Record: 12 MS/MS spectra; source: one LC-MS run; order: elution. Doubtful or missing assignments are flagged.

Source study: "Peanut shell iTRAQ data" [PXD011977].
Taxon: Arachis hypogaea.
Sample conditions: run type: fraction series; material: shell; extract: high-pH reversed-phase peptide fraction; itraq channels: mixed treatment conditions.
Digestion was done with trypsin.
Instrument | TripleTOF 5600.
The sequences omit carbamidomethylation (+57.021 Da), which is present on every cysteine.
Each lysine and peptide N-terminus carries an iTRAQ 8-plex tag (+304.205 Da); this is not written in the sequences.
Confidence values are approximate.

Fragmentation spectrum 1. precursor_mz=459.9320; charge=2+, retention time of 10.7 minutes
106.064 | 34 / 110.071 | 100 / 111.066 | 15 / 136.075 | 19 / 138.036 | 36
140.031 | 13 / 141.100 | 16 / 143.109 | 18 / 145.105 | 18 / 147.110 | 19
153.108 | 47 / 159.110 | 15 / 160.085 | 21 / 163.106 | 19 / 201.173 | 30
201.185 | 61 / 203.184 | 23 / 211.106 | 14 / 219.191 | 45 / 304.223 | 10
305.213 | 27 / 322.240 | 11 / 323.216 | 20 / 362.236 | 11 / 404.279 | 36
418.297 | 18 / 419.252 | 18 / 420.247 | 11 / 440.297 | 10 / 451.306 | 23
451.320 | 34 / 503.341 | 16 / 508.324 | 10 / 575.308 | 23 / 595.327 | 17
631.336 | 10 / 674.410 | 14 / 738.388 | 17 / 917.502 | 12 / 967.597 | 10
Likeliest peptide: unidentified

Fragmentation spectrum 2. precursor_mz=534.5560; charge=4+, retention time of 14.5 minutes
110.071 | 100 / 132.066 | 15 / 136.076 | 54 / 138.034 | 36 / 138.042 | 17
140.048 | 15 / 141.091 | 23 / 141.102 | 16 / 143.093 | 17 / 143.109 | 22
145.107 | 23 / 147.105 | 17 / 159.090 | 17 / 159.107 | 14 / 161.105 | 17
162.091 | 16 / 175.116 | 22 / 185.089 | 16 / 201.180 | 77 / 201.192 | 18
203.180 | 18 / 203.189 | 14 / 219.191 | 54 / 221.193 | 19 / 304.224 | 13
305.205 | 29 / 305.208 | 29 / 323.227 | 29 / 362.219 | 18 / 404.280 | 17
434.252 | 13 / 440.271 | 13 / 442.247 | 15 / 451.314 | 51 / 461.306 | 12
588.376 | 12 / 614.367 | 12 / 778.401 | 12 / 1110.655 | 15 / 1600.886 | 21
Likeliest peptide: VGEGMSKNAAMK, 0.60; or anything else, 0.40
Fragment assignments:
b1	404.280
y1	451.314
b2	461.306
b5	778.401

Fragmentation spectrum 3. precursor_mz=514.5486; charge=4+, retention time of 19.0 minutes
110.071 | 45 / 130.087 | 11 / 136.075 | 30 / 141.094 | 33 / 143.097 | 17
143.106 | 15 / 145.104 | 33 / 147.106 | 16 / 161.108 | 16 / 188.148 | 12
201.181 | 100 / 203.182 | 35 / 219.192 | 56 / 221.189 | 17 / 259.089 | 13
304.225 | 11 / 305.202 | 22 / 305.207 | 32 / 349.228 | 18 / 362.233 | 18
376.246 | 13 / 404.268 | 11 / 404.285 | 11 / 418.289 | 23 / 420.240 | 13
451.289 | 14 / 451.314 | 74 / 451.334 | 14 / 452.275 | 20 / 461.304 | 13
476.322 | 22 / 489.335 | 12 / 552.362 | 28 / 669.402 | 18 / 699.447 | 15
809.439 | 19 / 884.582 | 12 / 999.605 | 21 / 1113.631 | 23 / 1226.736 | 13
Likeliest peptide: none found

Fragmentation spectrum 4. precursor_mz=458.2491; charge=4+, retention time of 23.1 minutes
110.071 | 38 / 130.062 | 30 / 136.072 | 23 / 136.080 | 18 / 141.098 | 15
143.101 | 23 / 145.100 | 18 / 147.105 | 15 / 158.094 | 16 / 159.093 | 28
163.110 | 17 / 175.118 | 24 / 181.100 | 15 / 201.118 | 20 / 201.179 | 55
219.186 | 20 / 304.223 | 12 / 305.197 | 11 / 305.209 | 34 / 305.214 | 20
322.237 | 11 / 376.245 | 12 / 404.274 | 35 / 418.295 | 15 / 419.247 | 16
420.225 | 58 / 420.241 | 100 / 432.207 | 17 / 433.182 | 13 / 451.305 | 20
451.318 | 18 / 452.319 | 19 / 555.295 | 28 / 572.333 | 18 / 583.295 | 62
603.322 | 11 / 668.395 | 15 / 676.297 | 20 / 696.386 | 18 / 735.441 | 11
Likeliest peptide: no reliable match

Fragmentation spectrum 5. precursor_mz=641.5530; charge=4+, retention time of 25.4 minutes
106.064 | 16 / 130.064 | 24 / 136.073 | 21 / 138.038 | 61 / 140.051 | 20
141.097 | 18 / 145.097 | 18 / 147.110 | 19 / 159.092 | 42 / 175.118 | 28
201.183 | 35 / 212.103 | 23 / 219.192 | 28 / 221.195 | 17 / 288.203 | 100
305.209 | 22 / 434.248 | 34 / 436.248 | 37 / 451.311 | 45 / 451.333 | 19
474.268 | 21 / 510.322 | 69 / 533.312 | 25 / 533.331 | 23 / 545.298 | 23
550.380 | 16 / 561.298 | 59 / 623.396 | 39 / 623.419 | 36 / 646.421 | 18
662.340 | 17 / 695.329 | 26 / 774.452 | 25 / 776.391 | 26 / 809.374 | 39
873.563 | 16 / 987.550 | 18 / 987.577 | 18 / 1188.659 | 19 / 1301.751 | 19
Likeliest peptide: unidentified

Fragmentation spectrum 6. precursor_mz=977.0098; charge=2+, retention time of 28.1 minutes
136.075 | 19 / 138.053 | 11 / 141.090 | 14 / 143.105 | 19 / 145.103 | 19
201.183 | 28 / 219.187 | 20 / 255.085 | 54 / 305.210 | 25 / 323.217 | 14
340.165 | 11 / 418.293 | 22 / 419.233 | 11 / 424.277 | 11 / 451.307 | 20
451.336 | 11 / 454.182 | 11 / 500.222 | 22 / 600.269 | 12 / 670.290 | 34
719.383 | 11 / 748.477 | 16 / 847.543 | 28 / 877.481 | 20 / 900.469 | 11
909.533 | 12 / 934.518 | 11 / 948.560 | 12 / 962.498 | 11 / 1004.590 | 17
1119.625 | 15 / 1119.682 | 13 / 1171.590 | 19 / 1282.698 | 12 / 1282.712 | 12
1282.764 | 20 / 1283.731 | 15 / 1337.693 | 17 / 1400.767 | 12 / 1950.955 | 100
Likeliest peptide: unidentified

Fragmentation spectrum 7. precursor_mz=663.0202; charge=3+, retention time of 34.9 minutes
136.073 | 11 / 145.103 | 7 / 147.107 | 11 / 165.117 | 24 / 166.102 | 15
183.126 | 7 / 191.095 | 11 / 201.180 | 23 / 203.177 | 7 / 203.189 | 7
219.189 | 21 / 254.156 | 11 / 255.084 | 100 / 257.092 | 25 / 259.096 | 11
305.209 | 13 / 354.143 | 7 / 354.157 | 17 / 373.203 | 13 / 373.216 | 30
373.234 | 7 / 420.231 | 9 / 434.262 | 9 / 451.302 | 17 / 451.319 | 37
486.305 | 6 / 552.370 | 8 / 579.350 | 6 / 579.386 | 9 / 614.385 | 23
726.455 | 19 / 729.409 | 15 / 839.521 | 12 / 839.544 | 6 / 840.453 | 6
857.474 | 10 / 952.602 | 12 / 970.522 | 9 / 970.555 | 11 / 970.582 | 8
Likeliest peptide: not identified

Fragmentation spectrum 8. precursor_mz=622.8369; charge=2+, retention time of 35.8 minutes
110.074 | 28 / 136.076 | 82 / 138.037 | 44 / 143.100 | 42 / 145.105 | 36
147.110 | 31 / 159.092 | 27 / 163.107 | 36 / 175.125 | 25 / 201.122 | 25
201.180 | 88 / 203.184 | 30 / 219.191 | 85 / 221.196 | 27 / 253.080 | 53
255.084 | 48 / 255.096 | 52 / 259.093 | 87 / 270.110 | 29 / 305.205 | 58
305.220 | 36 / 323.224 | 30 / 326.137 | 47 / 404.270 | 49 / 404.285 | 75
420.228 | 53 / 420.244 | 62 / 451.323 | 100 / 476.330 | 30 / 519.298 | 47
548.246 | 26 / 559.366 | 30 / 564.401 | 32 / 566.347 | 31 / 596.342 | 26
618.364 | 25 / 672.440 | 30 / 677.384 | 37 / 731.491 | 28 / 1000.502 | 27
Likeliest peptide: unassigned

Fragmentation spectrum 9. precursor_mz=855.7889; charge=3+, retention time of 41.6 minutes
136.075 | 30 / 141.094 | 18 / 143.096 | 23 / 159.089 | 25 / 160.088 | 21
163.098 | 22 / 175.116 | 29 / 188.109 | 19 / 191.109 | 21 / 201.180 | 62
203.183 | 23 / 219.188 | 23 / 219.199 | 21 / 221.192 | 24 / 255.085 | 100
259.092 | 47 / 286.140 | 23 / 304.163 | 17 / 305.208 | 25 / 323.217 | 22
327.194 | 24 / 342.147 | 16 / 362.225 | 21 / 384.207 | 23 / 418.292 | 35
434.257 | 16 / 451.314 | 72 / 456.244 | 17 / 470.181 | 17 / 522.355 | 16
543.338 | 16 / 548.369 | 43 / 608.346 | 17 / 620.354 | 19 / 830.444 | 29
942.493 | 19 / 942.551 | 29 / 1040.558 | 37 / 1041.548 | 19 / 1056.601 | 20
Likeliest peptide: not identified

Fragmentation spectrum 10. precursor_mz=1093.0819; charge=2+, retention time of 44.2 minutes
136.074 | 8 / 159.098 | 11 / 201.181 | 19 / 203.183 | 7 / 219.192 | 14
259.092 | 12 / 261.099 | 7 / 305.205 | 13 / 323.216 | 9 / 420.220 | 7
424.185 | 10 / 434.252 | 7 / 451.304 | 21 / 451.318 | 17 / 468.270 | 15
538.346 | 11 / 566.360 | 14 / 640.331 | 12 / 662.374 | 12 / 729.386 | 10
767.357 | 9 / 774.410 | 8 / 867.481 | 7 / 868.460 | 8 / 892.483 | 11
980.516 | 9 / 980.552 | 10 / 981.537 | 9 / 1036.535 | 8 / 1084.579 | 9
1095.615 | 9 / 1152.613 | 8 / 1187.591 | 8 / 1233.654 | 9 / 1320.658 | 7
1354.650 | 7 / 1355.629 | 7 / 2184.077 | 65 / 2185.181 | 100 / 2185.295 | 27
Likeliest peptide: ELDGSFAFVVYDSK, 0.90
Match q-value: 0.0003
Fragment assignments:
immonium Y	136.074
b1	434.252
y1	451.318
y2	538.346
b3	662.374
prec-NH3^2	1084.579

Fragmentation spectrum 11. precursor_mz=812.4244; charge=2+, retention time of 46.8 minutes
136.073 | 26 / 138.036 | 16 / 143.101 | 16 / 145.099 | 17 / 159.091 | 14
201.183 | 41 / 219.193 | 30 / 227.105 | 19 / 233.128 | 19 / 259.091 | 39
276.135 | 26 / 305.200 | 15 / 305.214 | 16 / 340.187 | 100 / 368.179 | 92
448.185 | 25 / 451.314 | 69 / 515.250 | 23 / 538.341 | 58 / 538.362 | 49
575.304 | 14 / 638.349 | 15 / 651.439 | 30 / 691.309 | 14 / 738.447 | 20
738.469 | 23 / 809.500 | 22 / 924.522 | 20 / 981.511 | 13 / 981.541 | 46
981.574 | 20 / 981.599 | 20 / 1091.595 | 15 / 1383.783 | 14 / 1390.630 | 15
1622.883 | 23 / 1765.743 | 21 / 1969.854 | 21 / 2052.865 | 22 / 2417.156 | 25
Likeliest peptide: no confident match

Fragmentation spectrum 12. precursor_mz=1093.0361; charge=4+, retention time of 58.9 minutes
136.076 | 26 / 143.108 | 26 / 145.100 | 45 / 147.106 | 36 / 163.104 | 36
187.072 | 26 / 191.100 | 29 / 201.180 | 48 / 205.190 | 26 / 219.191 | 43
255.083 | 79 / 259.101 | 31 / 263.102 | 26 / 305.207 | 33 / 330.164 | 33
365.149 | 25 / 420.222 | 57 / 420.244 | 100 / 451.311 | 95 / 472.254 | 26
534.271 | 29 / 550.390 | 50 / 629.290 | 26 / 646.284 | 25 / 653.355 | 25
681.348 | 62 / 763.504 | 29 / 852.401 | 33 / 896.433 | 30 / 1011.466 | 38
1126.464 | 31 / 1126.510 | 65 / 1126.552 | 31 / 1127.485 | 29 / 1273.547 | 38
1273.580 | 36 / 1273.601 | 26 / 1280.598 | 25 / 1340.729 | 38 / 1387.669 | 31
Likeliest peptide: DNFSQDDFLGEATITLDAVFDEGSHPETSYNVVK, 0.90
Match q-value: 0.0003
Fragment assignments:
immonium Y	136.076
int. TLD	330.164
int. SYN	365.149
b1	420.244
y1	451.311
y2	550.390
a3	653.355
b3	681.348
y4	763.504
b5	896.433
b6	1011.466
b7	1126.510
b8	1273.580
y9	1340.729